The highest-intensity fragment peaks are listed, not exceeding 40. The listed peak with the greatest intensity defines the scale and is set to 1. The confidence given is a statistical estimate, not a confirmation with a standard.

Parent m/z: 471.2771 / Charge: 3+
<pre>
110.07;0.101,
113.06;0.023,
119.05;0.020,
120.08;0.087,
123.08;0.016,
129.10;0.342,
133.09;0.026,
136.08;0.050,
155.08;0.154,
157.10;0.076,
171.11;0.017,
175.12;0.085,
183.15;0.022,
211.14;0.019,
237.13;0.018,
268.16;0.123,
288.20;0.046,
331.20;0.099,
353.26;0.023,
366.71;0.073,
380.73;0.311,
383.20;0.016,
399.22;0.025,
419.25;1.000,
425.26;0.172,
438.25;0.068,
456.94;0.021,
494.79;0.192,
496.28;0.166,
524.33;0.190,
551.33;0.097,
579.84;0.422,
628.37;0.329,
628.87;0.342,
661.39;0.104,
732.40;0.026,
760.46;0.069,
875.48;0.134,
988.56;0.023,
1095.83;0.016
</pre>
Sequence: [+43.0058]-LPGLIDVHVHLR (secure)
Mods: carbamylation on the N-terminus
Chemical formula: C64H106N20O16
Calculated monoisotopic mass: 1410.8096 Da
Precursor error: -0.1 ppm
Matched intensity: 91%
Bonds covered: 11 of 11
Precursor neutral mass: 1410.809 Da
Assigned peaks:
imm(H)	110.07
a1	129.10
int(PG)	155.08
b1	157.10
int(GL)	171.11
y1	175.12
int(VH)	237.13
int(PGL)	268.16
y2	288.20
y5++	331.20
y6++	380.73
int(GLID)	399.22
y11+++	419.25
y3	425.26
y7++	438.25
y8++	494.79
int(PGLID)	496.28
y4	524.33
y9++	551.33
y10++	579.84
y11++	628.37
y11++ M+1	628.87
y5	661.39
y6	760.46
y7	875.48
y8	988.56

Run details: The sample under study is from Homo sapiens. Sample conditions: strain: Jurkat; extract: K-GG peptide immunoprecipitation; method: SILAC triple labelling (light/medium/heavy), basic reversed-phase fractionation; fraction: basic reversed-phase fraction 2. The peptides result from digestion with trypsin. These are HCD spectra.